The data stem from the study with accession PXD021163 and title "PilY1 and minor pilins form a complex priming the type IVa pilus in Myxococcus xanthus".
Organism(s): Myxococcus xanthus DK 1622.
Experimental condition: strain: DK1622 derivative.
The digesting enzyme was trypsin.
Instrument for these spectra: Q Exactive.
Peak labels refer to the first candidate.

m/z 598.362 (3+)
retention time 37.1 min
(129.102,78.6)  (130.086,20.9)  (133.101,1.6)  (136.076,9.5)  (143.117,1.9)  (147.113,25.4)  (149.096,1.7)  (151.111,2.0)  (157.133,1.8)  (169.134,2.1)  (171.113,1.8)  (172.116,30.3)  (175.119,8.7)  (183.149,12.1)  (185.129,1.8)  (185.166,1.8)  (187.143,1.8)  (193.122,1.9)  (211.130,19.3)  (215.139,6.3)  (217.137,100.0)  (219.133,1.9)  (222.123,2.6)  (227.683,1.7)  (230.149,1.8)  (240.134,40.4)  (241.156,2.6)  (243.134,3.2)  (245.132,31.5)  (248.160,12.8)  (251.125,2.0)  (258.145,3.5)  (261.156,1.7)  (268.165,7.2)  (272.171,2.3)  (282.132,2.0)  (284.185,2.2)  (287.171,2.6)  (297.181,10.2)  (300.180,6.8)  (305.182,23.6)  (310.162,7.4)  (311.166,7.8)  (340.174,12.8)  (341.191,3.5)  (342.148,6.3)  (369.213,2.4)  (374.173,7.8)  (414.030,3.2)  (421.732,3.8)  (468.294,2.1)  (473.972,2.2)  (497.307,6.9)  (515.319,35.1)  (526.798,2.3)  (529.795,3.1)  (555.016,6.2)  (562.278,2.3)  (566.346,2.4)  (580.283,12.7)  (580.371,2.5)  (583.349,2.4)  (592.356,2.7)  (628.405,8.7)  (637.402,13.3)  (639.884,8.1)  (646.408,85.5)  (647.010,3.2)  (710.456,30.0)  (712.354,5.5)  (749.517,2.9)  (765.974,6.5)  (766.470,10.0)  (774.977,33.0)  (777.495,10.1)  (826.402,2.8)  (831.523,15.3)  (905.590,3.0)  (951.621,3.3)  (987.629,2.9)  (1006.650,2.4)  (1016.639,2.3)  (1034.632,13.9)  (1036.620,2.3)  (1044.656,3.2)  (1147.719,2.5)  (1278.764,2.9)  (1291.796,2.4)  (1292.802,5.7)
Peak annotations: 129.10 is y_1-H2O; 130.09 is y_1-NH3; 143.12 is internal LG-CO; 147.11 is y_1; 171.11 is internal LG; 215.14 is internal LE-CO; 217.14 is a_2; 230.15 is y_2-H2O; 240.13 is internal EK-H2O; 243.13 is internal LE; 245.13 is b_2; 248.16 is y_2; 258.15 is internal EK; 268.17 is internal PLG; 287.17 is y_3-H2O; 305.18 is y_3; 341.19 is internal PSR; 369.21 is internal PLGT; 374.17 is b_3; 421.73 is b_7^2; 473.97 is y_13^3; 497.31 is y_5-H2O; 515.32 is y_5; 526.80 is b_9^2; 592.36 is precursor-H2O^3; 628.41 is y_6; 637.40 is y_12-H2O^2; 639.88 is b_11^2; 646.41 is y_12^2; 710.46 is y_13^2; 765.97 is y_14-H2O^2; 766.47 is y_14-NH3^2; 774.98 is y_14^2; 831.52 is y_15^2; 951.62 is y_9; 1278.76 is b_11
Proposed sequence: MLEKPSRPLIIPLGTK
How sure: more likely than not, 70%
Next best: MLEKPSRPLLIPLGTK, less likely, 30%
Leucine and isoleucine cannot be told apart here.
Precursor neutral mass: 1792.064 Da